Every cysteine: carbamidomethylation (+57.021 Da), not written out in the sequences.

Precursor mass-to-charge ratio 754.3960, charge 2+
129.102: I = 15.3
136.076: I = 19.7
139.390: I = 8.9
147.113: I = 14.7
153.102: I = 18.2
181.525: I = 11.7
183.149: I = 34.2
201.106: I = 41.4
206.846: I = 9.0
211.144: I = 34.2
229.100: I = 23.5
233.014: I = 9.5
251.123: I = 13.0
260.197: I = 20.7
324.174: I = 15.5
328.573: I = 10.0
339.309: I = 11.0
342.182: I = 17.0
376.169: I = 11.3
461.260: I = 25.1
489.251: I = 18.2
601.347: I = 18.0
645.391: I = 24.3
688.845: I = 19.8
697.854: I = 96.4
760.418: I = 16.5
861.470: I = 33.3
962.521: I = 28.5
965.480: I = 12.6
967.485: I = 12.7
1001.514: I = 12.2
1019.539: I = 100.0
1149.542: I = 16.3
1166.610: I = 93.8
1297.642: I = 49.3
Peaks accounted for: 147.113 -> y1 +K; 260.197 -> y2 +L; 645.391 -> y6; 760.418 -> y7 +D; 861.470 -> y8 +T; 962.521 -> y9 +T; 1019.539 -> y10 +G; 1166.610 -> y11 +F; 1297.642 -> y12 +M; 697.854 -> y13(2+) +P; 211.144 -> b2 +LP; 342.182 -> b3 +M; 489.251 -> b4 +F; 1149.542 -> b11; 129.102 -> y1-H2O; 1001.514 -> y10-H2O; 688.845 -> y13-H2O(2+); 324.174 -> b3-H2O; 183.149 -> a2; 461.260 -> a4; 201.106 -> PM-CO internal; 229.100 -> PM internal; 376.169 -> PMF internal
Best hit: LPMFGTTDASQVLK [almost certain, 99%]
Modified residues: none; Molecular formula: C67H110N16O21S; Error: +1.5 ppm; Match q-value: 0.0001; Precursor neutral mass: 1506.777 Da

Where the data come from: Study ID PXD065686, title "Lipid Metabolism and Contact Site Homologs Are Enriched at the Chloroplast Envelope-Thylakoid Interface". Sample organism: Lathyrus oleraceus. Experimental condition: material: chloroplast membrane fraction; extract: sucrose gradient membrane fraction, in-gel tryptic digest. Protease used: trypsin. Measurements were performed with Orbitrap Eclipse as the instrument.